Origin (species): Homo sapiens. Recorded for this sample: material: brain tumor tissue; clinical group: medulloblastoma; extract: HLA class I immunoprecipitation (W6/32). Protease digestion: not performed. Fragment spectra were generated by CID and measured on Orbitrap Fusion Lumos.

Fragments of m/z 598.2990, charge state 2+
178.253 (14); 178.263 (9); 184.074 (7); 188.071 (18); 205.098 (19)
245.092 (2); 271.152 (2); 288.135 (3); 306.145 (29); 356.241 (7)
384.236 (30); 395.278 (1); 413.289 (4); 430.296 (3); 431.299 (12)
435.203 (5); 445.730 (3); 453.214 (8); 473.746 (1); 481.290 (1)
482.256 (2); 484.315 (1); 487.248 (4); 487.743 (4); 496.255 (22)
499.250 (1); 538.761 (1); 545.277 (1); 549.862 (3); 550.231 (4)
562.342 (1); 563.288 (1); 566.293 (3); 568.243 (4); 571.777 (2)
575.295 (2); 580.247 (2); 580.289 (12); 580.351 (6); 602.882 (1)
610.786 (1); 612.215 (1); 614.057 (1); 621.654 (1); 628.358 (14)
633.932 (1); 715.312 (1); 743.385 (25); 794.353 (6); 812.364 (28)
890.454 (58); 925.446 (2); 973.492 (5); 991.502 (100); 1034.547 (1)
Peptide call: RNLPFDFTW 0.99
Modifications: none | Molecular formula: C58H78N14O14 | Bond coverage: 7 of 8 | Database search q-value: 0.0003 | Protein: Heterogeneous nuclear ribonucleoprotein M (HNRNPM, P52272) | Organism: Homo sapiens | Observed mass: 1194.583 Da | Residues the ladder does not order: R1-N2
Ions assigned: y1 = 205.098 | y2 = 306.145 | y3 = 453.214 | y4 = 568.243 | y5 = 715.312 | y6 = 812.364 | y7 = 925.446 | b2 = 271.152 | b3 = 384.236 | b4 = 481.290 | b5 = 628.358 | b6 = 743.385 | b7 = 890.454 | b7^2+ = 445.730 | b8 = 991.502 | b8^2+ = 496.255 | y2-18 = 288.135 | y3-18 = 435.203 | y4-18 = 550.231 | y6-18 = 794.353 | b8-18 = 973.492 | b8-18^2+ = 487.248 | b8-17^2+ = 487.743 | a3 = 356.241